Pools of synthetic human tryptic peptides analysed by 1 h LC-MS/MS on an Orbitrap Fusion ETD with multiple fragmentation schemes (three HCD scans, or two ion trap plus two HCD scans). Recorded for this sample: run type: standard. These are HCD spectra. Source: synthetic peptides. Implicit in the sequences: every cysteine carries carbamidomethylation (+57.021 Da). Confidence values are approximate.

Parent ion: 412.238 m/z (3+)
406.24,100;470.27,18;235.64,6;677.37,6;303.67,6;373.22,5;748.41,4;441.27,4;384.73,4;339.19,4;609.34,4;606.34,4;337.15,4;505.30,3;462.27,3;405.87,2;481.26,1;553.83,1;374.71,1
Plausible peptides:
  QPQLRAAPPTR (confidence 0.99)
Molecular formula: C53H91N19O15 | Theoretical neutral mass: 1233.6942 Da | Intensity explained: 95% | Measured neutral mass: 1233.692 Da | Order taken from the database: R5-A7, P9-R11
Assignments:
| m/z | ion |
|---|---|
| 235.64 | y4²⁺ |
| 303.67 | b5-NH3²⁺ |
| 337.15 | b3-NH3 |
| 339.19 | b6-NH3²⁺ |
| 373.22 | y3 |
| 374.71 | b7-NH3²⁺ |
| 384.73 | y7²⁺ |
| 406.24 | parent-H2O³⁺ |
| 441.27 | y8²⁺ |
| 470.27 | y4 |
| 505.30 | y9²⁺ |
| 553.83 | y10²⁺ |
| 606.34 | b5-NH3 |
| 677.37 | b6-NH3 |
| 748.41 | b7-NH3 |